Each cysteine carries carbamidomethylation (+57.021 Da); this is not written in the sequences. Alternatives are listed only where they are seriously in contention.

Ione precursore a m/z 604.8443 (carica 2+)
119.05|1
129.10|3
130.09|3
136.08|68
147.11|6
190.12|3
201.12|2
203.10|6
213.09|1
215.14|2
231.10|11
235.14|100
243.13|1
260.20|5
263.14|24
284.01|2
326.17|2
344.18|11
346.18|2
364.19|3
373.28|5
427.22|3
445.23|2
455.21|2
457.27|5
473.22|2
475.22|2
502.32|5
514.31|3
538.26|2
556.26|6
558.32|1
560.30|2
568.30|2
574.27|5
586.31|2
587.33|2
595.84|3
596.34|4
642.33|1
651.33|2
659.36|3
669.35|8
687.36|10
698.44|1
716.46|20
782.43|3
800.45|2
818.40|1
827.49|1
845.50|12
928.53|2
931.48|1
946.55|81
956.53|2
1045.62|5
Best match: YVTELTELIK 99%
Mods: none
Intensity explained: 85%
Bond coverage: 8 of 9
Protein's organism: Homo sapiens
Order not shown by the fragments: L5-T6
Ions assigned: 147.11 = y1; 260.20 = y2; 373.28 = y3; 502.32 = y4; 716.46 = y6; 845.50 = y7; 946.55 = y8; 1045.62 = y9; 263.14 = b2; 364.19 = b3; 129.10 = y1-H2O; 130.09 = y1-NH3; 698.44 = y6-H2O; 827.49 = y7-H2O; 928.53 = y8-H2O; 514.31 = y9-H2O^2+; 346.18 = b3-H2O; 475.22 = b4-H2O; 818.40 = b7-H2O; 931.48 = b8-H2O; 235.14 = a2; 595.84 = precursor-H2O^2+; 201.12 = int VT; 203.10 = int TE-CO; 213.09 = int TE-H2O; 215.14 = int LT; 231.10 = int TE; 243.13 = int EL; 326.17 = int TEL-H2O; 344.18 = int TEL; 445.23 = int TELT; 457.27 = int LTEL; 473.22 = int ELTE; 136.08 = imm(Y)

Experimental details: The sample is from Homo sapiens. The experiment used HCD for fragmentation.